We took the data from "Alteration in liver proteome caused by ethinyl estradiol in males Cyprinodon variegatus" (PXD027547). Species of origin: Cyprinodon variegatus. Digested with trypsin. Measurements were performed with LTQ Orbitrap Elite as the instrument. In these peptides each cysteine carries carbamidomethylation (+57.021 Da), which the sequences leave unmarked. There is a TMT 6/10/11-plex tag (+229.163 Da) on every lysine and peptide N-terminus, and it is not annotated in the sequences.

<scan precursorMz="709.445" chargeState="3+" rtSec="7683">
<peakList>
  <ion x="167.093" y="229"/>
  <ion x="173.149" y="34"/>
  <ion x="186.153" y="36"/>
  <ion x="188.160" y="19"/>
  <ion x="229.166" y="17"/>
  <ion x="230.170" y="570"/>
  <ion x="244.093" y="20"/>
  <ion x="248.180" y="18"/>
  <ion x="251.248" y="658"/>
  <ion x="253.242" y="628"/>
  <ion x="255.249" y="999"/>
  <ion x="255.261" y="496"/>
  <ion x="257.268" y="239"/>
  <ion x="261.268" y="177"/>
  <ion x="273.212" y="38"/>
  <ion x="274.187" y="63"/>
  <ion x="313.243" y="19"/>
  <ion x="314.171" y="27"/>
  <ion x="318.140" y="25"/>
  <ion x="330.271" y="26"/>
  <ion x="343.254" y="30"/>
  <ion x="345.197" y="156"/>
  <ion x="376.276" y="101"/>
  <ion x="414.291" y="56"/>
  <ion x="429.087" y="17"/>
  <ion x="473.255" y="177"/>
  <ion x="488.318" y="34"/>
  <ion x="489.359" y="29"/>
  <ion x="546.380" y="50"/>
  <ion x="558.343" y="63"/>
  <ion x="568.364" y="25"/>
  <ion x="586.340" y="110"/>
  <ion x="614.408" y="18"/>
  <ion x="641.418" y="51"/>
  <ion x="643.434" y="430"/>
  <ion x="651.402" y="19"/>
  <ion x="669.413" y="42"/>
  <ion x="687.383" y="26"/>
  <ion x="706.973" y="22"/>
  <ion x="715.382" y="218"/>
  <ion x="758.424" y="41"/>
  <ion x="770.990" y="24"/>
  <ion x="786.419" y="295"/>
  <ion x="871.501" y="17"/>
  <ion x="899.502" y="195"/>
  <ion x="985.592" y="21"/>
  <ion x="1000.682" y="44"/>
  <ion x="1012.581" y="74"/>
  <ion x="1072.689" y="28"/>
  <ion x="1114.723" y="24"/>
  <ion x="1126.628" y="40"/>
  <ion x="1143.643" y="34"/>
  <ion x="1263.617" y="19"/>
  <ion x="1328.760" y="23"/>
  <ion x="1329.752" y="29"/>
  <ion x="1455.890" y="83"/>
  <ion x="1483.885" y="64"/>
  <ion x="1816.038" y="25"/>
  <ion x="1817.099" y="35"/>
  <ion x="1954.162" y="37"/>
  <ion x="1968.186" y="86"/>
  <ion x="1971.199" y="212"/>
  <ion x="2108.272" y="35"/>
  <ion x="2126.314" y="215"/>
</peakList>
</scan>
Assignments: 376.276 y1 +K, 489.359 y2 +L, 546.380 y3 +G, 643.434 y4 +P, 1000.682 y5 +K, 1114.723 y6 +N, 614.408 y7^2 +L, 770.990 y10^2 +EAI, 345.197 b1 +D, 473.255 b2 +Q, 586.340 b3 +I, 715.382 b4 +E, 786.419 b5 +A, 899.502 b6 +I, 1012.581 b7 +L, 1126.628 b8 +N, 1483.885 b9 +K, 558.343 a3, 687.383 a4, 758.424 a5, 871.501 a6, 1455.890 a9, 2126.314 precursor, 314.171 internal-IEA, 230.170 tag ion
Ranking: {"DQIEAILNKPGLK": "99%"}
Molecular formula: C88[13C]12H171N20[15N]3O26
Calculated mass: 2125.3079 Da
Share of listed intensity explained: 40%
Backbone bonds with an ion: 12 of 12
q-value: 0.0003